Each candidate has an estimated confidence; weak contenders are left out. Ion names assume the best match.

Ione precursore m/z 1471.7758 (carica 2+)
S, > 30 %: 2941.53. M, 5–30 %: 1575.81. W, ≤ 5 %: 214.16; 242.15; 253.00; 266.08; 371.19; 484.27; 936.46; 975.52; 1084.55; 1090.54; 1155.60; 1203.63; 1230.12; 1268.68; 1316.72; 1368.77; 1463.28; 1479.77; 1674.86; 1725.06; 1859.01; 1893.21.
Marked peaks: y14 1575.81 | y9 975.52 | y15 1674.86 | y12 1316.72 | y17 1859.01 | precursor-NH3++ 1463.28 | b3 371.19 | b4 484.27 | b11 1268.68 | y11 1203.63 | y22++ 1230.12 | b2 242.15 | y10 1090.54 | b9 1084.55 | b10 1155.60 | a2 214.16
Shortlist:
  IQELIDDKEALVC(+57.02)VLIDEVESLTAAR | 0.90
Calculated mass: 2941.5318 Da; Bonds covered: 11 of 25; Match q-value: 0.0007; From protein: Pachytene checkpoint protein 2 homolog (NEMVEDRAFT_v1g139090, A7SZE7)

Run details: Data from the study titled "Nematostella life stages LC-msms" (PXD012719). The biological source of the sample is Nematostella vectensis. The protease here was trypsin. Instrument | Q Exactive. Where isotope peaks gave a fragment's charge, it was converted to its singly charged m/z.